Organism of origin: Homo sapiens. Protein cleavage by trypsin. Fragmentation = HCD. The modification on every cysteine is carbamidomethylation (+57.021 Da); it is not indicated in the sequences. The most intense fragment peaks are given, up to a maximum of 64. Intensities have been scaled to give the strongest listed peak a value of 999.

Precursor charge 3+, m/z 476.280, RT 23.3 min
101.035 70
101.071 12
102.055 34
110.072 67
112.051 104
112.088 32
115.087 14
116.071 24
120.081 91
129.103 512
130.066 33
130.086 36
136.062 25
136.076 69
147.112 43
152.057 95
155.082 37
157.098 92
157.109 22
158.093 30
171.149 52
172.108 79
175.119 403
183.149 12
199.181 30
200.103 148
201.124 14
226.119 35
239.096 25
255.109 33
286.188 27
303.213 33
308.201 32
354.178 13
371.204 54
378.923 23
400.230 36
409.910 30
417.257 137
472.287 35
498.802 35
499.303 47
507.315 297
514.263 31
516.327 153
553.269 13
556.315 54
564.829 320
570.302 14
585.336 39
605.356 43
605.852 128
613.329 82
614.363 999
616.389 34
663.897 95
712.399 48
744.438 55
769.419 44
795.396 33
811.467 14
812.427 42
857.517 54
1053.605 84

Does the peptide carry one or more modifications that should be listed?
Yes, the peptide bears carbamylation on the N-terminus.

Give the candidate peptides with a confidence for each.
(carb)-GVVDRLEVVNKR
How sure: 0.90
Alternatives: none found

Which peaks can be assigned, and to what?
101.04 is b1+, 102.06 is E immonium, 112.09 is R-NH3 immonium, 157.11 is y1-H2O+, 158.09 is y1-NH3+, 172.11 is a2+, 175.12 is y1+, 200.10 is b2+, 286.19 is y2-NH3+, 303.21 is y2+, 308.20 is y5++, 371.20 is int(VDR), 400.23 is y3-NH3+, 409.91 is y10+++, 417.26 is y3+, 498.80 is y8-NH3++, 499.30 is y4-NH3+, 507.32 is y8++, 514.26 is int(DRLE), 516.33 is y4+, 553.27 is b5-NH3+, 556.32 is y9-NH3++, 564.83 is y9++, 570.30 is b5+, 605.36 is y10-H2O++, 605.85 is y10-NH3++, 614.36 is y10++, 663.90 is y11++, 744.44 is y6+, 795.40 is b7-NH3+, 812.43 is b7+, 857.52 is y7+